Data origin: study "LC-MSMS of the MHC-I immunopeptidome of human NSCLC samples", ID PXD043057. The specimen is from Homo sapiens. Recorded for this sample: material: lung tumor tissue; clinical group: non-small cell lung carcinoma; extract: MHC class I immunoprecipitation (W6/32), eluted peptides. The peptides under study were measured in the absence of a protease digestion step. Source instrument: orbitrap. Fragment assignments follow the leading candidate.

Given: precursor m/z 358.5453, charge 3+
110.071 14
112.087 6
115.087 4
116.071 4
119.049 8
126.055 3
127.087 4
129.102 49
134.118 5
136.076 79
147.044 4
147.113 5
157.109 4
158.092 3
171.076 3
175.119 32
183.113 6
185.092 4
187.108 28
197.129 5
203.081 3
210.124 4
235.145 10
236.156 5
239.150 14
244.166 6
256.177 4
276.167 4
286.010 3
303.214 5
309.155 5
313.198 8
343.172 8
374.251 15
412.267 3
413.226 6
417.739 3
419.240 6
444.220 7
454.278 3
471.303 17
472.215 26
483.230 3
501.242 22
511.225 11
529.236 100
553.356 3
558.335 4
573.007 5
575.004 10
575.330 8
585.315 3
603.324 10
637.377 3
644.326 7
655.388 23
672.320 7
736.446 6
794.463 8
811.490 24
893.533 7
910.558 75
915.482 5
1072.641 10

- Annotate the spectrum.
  {"136.08": "immonium Y", "910.56": "y8+", "175.12": "y1+", "811.49": "y7+", "655.39": "y6+", "471.30": "y4+", "374.25": "y3+", "235.15": "a2+", "603.32": "b5+", "794.46": "y7-NH3+", "575.33": "a5+", "893.53": "y8-NH3+", "419.24": "b3+", "112.09": "immonium R-NH3", "303.21": "y2+", "236.16": "y4++", "256.18": "internal-VR", "210.12": "b3++", "185.09": "internal-PS", "558.34": "y5+", "157.11": "y1-H2O+", "158.09": "y1-NH3+", "454.28": "y4-NH3+", "585.32": "b5-H2O+", "637.38": "y6-H2O+"}

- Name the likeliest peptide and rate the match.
  1. YVRPSPAKR - 0.99

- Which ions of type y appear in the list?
  y1, y2, y3, y4, y5, y6, y7 and y8.